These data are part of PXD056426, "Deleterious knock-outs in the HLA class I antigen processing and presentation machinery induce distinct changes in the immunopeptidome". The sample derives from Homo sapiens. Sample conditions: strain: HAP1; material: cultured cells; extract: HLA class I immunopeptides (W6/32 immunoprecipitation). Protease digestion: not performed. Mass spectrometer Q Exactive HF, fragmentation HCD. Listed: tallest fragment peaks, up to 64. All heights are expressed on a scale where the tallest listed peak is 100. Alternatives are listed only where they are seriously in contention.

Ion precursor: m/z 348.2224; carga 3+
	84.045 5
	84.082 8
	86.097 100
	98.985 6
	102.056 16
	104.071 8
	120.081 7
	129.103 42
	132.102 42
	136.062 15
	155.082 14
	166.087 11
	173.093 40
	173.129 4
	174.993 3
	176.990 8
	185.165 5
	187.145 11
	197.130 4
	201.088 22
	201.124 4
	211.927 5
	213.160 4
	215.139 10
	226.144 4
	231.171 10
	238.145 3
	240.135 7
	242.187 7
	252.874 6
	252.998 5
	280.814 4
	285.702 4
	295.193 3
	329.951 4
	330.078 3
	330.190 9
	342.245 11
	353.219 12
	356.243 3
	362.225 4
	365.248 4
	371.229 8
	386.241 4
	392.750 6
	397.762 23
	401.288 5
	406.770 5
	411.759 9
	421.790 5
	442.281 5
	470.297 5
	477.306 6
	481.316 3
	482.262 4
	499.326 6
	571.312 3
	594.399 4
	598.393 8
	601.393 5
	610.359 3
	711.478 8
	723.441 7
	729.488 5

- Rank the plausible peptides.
  AELKEKIVL
Assignment confidence: very strong

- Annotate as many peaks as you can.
  86.097 -> immonium L/I, 132.102 -> y1, 173.093 -> a2, 201.088 -> b2, 102.056 -> immonium E, 353.219 -> ELK-H2O internal, 231.171 -> y2, 371.229 -> ELK internal, 711.478 -> y6-H2O, 84.082 -> immonium K-NH3, 242.187 -> LK internal, 477.306 -> y8-H2O(2+), 499.326 -> LKEK internal, 84.045 -> immonium E-H2O, 601.393 -> y5, 421.790 -> y7(2+), 729.488 -> y6, 470.297 -> EKIV internal, 365.248 -> y6(2+), 213.160 -> y2-H2O, 386.241 -> KEK internal, 571.312 -> b5, 356.243 -> y6-H2O(2+)